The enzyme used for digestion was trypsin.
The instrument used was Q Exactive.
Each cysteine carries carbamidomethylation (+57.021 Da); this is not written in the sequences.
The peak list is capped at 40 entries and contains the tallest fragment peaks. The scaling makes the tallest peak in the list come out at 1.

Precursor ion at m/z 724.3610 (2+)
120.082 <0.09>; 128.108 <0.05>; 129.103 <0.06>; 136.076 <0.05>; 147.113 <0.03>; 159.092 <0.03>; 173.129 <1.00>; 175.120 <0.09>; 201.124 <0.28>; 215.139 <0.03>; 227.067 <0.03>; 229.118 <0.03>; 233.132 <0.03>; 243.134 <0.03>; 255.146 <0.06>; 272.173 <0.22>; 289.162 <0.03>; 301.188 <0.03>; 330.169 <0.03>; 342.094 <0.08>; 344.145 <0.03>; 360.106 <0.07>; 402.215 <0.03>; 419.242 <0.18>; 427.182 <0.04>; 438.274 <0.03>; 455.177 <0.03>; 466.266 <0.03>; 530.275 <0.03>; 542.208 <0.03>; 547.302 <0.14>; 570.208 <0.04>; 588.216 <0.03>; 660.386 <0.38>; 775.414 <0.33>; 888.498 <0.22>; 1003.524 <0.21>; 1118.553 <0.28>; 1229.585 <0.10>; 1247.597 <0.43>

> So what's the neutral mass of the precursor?
1446.707 Da [(m/z − 1.00728) × 2].

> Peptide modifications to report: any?
No modifications to list.

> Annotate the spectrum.
| m/z | ion |
|---|---|
| 175.120 | y1 |
| 272.173 | y2 |
| 419.242 | y3 |
| 547.302 | y4 |
| 660.386 | y5 |
| 775.414 | y6 |
| 888.498 | y7 |
| 1003.524 | y8 |
| 1118.553 | y9 |
| 1247.597 | y10 |
| 201.124 | b2 |
| 330.169 | b3 |
| 255.146 | y2-NH3 |
| 402.215 | y3-NH3 |
| 530.275 | y4-NH3 |
| 1229.585 | y10-H2O |
| 427.182 | b4-H2O |
| 542.208 | b5-H2O |
| 173.129 | a2 |
| 215.139 | int. IE-CO |
| 229.118 | int. DL |
| 243.134 | int. IE |
| 342.094 | int. EDD-H2O |
| 344.145 | int. DDL |
| 360.106 | int. EDD |
| 120.082 | imm(F) |

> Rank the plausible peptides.
1) SIEDDLDLQFPR	very high

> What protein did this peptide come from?
Red chlorophyll catabolite reductase, chloroplastic (RCCR, Q8LDU4), residues 287 to 298.

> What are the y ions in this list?
y1, y2, y3, y4, y5, y6, y7, y8, y9 and y10.

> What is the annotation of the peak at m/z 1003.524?
Ion y8 is the peak at m/z 1003.524: the last 8 residues (DLDLQFPR), charge 1+.

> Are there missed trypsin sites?
No, none.